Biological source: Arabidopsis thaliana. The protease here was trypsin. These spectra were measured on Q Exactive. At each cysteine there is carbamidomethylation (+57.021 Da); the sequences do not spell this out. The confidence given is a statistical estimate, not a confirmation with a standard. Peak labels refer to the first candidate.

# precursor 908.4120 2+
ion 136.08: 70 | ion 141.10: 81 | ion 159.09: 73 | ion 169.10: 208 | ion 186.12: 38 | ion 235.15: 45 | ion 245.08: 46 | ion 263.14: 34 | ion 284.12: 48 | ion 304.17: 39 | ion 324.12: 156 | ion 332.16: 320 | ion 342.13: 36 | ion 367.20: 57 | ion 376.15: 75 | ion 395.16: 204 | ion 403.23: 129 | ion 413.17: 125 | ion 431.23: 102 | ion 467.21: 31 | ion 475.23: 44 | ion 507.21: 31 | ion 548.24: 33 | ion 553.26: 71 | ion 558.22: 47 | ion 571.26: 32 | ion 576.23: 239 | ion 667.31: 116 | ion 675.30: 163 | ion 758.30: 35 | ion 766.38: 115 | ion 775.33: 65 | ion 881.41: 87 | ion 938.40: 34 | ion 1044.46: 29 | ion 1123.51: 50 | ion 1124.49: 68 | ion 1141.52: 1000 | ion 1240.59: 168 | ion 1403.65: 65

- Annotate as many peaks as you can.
  y5 at 553.26; y6 at 667.31; y7 at 766.38; y8 at 881.41; y9 at 1044.46; y10 at 1141.52; y10++ at 571.26; y11 at 1240.59; y12 at 1403.65; b2 at 245.08; b3 at 342.13; b4 at 413.17; b5 at 576.23; b6 at 675.30; y2-H2O at 186.12; y10-H2O at 1123.51; y10-NH3 at 1124.49; b3-H2O at 324.12; b4-H2O at 395.16; b5-H2O at 558.22; a5 at 548.24; PA-CO internal at 141.10; PA internal at 169.10; YV-CO internal at 235.15; YV internal at 263.14; DPA internal at 284.12; PAY internal at 332.16; PYD internal at 376.15; PAYV internal at 431.23; Y immonium at 136.08

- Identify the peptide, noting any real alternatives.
  EDPAYVPYDVNGEYGK 99%

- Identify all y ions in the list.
  y5, y6, y7, y8, y9, y10, y11 and y12.